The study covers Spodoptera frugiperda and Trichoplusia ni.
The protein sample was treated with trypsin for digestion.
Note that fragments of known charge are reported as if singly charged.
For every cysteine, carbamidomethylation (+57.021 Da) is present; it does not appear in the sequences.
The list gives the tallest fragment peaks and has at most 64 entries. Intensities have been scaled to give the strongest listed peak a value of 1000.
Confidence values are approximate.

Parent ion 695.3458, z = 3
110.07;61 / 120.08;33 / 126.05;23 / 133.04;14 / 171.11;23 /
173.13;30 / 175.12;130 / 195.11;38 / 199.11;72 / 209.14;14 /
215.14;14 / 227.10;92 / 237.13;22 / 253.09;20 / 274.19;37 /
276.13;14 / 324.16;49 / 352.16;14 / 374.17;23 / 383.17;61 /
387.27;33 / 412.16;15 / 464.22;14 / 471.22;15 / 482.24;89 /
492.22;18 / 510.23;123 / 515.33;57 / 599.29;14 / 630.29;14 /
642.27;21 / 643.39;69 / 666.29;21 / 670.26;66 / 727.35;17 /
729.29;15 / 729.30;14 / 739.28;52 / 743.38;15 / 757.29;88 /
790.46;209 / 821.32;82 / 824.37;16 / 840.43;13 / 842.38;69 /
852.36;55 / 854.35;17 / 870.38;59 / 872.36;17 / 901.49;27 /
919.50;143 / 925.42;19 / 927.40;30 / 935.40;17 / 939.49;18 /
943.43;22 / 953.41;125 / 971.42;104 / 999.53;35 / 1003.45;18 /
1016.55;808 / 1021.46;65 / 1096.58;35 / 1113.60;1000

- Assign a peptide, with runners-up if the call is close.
  GTDHVCSLTPPEFQQLVR (99%)

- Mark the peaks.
  H immonium at 110.07, F immonium at 120.08, C(cam) immonium at 133.04, TP-CO internal at 171.11, y1 at 175.12, PP internal at 195.11, TP internal at 199.11, HV-CO internal at 209.14, LT internal at 215.14, PE internal at 227.10, HV internal at 237.13, DH internal at 253.09, y2 at 274.19, FQ internal at 276.13, PPE internal at 324.16, DHV internal at 352.16, PEF internal at 374.17, y3 at 387.27, PPEF internal at 471.22, a5 at 482.24, b5-H2O at 492.22, b5 at 510.23, y4 at 515.33, PEFQQ internal at 630.29, a6 at 642.27, y5 at 643.39, b6 at 670.26, a7 at 729.29, b7-H2O at 739.28, b7 at 757.29, y6 at 790.46, a8 at 842.38, b8-H2O at 852.36, b8 at 870.38, y7-H2O at 901.49, y7 at 919.50, a9 at 943.43, b9-H2O at 953.41, b9 at 971.42, y8-NH3 at 999.53, y8 at 1016.55, y9-NH3 at 1096.58, y9 at 1113.60

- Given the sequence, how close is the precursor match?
  The theoretical m/z is 695.3458, which gives an error of 0.0 ppm.

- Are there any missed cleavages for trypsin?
  There are none.

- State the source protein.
  N-acetylneuraminate-9-phosphate synthase (LOC118274240, A0A2H1WCK3, Spodoptera frugiperda), residues 245 to 262.